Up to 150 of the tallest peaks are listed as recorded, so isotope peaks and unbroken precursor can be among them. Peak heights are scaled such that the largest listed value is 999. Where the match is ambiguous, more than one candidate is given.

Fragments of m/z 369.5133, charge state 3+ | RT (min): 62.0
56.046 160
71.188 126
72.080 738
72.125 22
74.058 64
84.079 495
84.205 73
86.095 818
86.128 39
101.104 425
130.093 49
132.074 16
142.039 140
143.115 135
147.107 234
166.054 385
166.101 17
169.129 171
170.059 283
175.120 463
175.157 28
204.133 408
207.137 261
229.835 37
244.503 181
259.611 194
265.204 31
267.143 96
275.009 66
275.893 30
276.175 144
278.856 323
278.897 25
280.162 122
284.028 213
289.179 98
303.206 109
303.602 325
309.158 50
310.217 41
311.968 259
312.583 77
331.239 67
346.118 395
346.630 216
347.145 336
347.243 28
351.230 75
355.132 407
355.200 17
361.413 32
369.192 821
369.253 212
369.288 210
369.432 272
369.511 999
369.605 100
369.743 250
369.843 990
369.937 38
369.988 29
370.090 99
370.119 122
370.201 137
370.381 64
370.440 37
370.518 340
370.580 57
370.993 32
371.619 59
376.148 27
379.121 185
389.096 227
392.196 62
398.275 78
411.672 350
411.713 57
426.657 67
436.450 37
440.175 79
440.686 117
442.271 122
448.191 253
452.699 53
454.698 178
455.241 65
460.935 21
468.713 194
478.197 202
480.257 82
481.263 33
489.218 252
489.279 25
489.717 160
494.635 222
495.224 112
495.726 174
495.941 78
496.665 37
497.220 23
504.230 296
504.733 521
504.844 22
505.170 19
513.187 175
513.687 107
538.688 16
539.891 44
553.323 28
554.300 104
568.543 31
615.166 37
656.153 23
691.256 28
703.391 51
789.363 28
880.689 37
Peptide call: not identified

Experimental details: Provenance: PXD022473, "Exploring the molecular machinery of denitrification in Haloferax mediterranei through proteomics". The sample was obtained from Haloferax mediterranei ATCC 33500. Sample details: strain: R-4 (ATCC 33500); material: membrane fraction (detergent micelles); genotype: wild type; treatment: anaerobic with 50 mM nitrate (denitrifying); time: 6 days anaerobic incubation; medium: 20% salt water with 0.5% yeast extract; extract: Triton X-100 solubilised membrane proteins; method: reversed-phase peptide LC, positive ESI QTOF, Auto MS/MS. Cleavage enzyme: trypsin. How were the ions fragmented? By CID.